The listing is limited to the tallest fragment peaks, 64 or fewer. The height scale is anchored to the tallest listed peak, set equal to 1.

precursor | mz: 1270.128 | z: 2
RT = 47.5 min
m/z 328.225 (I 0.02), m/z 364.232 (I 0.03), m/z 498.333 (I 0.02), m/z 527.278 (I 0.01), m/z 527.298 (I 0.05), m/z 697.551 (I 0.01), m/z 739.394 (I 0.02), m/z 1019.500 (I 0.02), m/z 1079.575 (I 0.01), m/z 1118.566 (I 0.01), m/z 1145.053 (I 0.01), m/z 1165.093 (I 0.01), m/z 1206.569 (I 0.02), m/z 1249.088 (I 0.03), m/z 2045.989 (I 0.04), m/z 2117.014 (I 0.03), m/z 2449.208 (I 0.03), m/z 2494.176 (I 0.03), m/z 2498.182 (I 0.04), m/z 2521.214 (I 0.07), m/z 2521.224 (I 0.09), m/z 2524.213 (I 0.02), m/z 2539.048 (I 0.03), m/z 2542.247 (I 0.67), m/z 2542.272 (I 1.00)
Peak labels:
  1079.575 y9
  1145.053 y19(2+)
  364.232 b3 +HII
  527.298 b4 +Y
  2045.989 b17-NH3
Peptide call: HIIYPNPAYDEFFVENIDKSK 60%; something unlisted 40%
Measured neutral mass: 2538.241 Da

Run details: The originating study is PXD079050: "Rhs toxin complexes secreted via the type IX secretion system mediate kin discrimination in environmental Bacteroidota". Taxon: Chryseobacterium nematophagum. The sample: material: culture supernatant (secreted proteins); genotype: wild type; time: overnight culture; extract: TCA precipitation. Proteins were proteolysed with trypsin. Spectrometer: timsTOF HT.